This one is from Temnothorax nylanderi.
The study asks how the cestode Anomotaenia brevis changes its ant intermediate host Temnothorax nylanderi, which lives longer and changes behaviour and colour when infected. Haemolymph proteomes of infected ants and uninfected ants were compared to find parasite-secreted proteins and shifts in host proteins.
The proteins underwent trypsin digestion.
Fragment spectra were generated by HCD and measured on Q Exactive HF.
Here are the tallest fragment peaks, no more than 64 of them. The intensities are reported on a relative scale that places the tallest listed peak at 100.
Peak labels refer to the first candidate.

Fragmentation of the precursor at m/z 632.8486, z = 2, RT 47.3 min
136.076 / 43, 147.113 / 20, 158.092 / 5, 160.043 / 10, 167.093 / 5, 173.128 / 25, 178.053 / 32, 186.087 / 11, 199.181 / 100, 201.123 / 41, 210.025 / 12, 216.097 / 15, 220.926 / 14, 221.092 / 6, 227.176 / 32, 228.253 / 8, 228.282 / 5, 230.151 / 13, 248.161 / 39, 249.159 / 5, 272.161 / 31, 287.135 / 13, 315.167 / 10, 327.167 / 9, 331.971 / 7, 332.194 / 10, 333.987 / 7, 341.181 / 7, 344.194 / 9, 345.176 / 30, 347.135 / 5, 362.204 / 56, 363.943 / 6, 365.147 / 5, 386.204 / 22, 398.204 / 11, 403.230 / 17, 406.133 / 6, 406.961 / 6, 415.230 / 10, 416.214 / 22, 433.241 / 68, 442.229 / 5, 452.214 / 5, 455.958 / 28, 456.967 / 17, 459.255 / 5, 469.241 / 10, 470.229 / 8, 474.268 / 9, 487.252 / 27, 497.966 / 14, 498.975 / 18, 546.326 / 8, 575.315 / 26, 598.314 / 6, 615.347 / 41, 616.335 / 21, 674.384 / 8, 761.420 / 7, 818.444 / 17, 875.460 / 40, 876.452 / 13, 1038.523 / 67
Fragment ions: 147.113 is y1 +K, 332.194 is y3 +NA, 403.230 is y4 +A, 474.268 is y5 +A, 575.315 is y6 +T, 674.384 is y7 +V, 761.420 is y8 +S, 818.444 is y9 +G, 875.460 is y10 +G, 1038.523 is y11 +Y, 227.176 is b2 +II, 201.123 is y2-17, 315.167 is y3-17, 386.204 is y4-17, 199.181 is a2, 272.161 is int(VTA), 345.176 is int(GSVT), 365.147 is int(YGGS), 136.076 is immonium Y
Sequence: IIYGGSVTAANAK (prob. 0.99)
Modifications: none
Chemical formula: C56H93N15O18
Calculated mass: 1263.6823 Da
Precursor mass error: +0.3 ppm
Share of listed intensity explained: 44%
Backbone bonds with an ion: 10 of 12
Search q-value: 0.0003
Neutral mass: 1263.683 Da
Order taken from the database: N11-A12